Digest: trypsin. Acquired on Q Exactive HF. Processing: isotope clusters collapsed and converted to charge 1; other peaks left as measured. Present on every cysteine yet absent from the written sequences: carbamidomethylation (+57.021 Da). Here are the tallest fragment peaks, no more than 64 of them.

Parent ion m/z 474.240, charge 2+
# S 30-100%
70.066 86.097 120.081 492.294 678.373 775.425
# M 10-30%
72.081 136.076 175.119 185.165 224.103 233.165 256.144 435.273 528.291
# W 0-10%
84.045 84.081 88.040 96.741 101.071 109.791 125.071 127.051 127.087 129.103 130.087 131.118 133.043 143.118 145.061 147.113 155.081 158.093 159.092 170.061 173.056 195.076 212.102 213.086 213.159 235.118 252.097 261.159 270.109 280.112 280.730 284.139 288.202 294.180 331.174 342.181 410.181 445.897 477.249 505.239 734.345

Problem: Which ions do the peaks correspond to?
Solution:
mz,ion
175.119,y1 +R
288.202,y2 +I
435.273,y3 +F
492.294,y4 +G
678.373,y5 +W
775.425,y6 +P
173.056,b2 +DG
270.109,b3 +P
158.093,y1-17
331.174,y5-17^2
252.097,b3-18
88.040,a1
145.061,a2
127.087,int. GP-28
155.081,int. GP
233.165,int. FI-28
256.144,int. PW-28
261.159,int. FI
284.139,int. PW
70.066,immonium P
86.097,immonium L/I
120.081,immonium F
159.092,immonium W

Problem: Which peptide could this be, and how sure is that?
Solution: DGPWGFIR
Estimated confidence: 99%